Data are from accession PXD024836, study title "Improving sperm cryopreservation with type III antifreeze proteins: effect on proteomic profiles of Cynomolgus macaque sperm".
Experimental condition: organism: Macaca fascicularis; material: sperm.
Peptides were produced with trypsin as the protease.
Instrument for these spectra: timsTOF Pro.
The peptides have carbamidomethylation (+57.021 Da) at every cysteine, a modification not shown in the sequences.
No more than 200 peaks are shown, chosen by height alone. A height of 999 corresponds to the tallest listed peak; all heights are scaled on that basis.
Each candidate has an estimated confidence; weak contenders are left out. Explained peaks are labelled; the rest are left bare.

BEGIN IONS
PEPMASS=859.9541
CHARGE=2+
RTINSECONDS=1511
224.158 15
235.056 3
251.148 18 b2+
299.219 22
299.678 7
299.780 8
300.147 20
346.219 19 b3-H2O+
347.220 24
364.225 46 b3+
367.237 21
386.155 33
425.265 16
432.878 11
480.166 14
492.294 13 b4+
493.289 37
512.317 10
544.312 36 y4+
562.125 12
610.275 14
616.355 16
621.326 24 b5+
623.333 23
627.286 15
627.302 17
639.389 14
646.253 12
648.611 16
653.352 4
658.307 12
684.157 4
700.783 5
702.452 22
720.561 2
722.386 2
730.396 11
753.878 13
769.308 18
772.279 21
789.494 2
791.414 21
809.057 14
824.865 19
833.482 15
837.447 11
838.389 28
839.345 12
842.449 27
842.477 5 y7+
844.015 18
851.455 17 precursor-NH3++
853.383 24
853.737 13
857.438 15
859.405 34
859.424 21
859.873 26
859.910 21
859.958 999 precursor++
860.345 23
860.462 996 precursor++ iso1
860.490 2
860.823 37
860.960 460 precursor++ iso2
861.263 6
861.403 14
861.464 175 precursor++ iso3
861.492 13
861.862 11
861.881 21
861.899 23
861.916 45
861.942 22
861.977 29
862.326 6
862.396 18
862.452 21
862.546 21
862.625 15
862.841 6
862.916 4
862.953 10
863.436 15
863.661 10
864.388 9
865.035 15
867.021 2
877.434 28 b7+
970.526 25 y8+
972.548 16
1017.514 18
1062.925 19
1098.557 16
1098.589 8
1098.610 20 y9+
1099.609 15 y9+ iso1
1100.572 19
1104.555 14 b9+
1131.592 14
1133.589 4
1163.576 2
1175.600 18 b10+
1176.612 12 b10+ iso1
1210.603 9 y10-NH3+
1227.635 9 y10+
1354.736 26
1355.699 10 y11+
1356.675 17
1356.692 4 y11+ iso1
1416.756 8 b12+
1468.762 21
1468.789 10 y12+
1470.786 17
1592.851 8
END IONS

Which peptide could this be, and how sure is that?
HLLQEQQLNALQQR (99%)

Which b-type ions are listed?
b2, b3, b4, b5, b7, b9, b10 and b12.

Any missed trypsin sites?
Missed cleavages: none.

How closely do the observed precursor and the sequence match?
Since the calculated m/z is 859.9685, the error works out to -16.7 ppm.